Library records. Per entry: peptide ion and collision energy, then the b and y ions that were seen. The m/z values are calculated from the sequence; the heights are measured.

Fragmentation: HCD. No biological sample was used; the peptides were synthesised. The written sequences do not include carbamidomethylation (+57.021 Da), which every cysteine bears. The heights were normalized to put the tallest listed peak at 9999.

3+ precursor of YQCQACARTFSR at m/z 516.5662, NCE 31
1) 175.119 (200) <y1>
2) 292.129 (1000) <b2>
3) 369.206 (100) <y6²⁺>
4) 449.222 (400) <y7²⁺>
5) 452.160 (100) <b3>
6) 484.740 (1100) <y8²⁺>
7) 510.267 (200) <y4>
8) 548.769 (1600) <y9²⁺>
9) 628.785 (9999) <y10²⁺>
10) 692.814 (1600) <y11²⁺>

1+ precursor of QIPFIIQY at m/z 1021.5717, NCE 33
1) 242.150 (9999) <b2>
2) 310.140 (3501) <y2>
3) 339.203 (900) <b3>
4) 423.224 (1999) <y3>
5) 486.271 (4699) <b4>
6) 599.355 (6298) <b5>
7) 780.429 (2300) <y6>

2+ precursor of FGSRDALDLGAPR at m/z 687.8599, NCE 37
1) 175.119 (7753) <y1>
2) 205.097 (1020) <b2>
3) 272.172 (1632) <y2>
4) 343.209 (612) <y3>
5) 400.230 (1428) <y4>
6) 448.230 (612) <b4>
7) 513.314 (9999) <y5>
8) 563.257 (816) <b5>
9) 628.341 (1632) <y6>
10) 741.425 (1020) <y7>
11) 747.378 (408) <b7>
12) 812.462 (1837) <y8>
13) 862.405 (7143) <b8>
14) 927.489 (2245) <y9>
15) 1032.511 (1428) <b10>
16) 1103.548 (2448) <b11>
17) 1200.601 (816) <b12>

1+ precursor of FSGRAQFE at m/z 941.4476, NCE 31
1) 148.060 (2600) <y1>
2) 235.108 (2199) <b2>
3) 295.129 (1700) <y2>
4) 423.187 (1899) <y3>
5) 448.230 (9999) <b4>
6) 519.267 (5097) <b5>
7) 647.326 (3501) <b6>
8) 707.347 (1899) <y6>
9) 794.394 (8100) <b7>

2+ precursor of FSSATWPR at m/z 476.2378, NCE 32
1) 175.119 (700) <y1>
2) 235.108 (1899) <b2>
3) 272.172 (2199) <y2>
4) 280.153 (100) <y4²⁺>
5) 322.140 (200) <b3>
6) 458.251 (1700) <y3>
7) 559.299 (3601) <y4>
8) 630.336 (2500) <y5>
9) 717.368 (9999) <y6>
10) 804.400 (6298) <y7>

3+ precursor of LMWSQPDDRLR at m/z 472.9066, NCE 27
1) 245.132 (400) <b2>
2) 280.169 (300) <y4²⁺>
3) 386.209 (400) <y6²⁺>
4) 444.304 (200) <y3>
5) 450.238 (200) <y7²⁺>
6) 493.754 (1800) <y8²⁺>
7) 559.331 (100) <y4>
8) 586.794 (9999) <y9²⁺>
9) 652.314 (2300) <y10²⁺>
10) 771.411 (100) <y6>

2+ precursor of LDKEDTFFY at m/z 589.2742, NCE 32
1) 182.081 (9999) <y1>
2) 229.118 (600) <b2>
3) 329.150 (5497) <y2>
4) 351.669 (100) <b6²⁺>
5) 357.213 (500) <b3>
6) 476.218 (100) <y3>
7) 486.256 (1400) <b4>
8) 601.283 (1899) <b5>
9) 702.330 (2400) <b6>
10) 849.399 (5800) <b7>
11) 949.430 (800) <y7>
12) 996.467 (1300) <b8>
13) 1064.457 (500) <y8>

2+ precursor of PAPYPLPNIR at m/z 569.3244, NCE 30
1) 169.097 (1500) <b2>
2) 175.119 (200) <y1>
3) 266.150 (400) <b3>
4) 355.221 (1800) <y6²⁺>
5) 429.213 (400) <b4>
6) 436.753 (800) <y7²⁺>
7) 485.279 (1500) <y8²⁺>
8) 499.299 (1400) <y4>
9) 520.798 (400) <y9²⁺>
10) 612.383 (300) <y5>
11) 709.436 (9999) <y6>
12) 872.499 (800) <y7>
13) 969.552 (2500) <y8>
14) 1040.589 (300) <y9>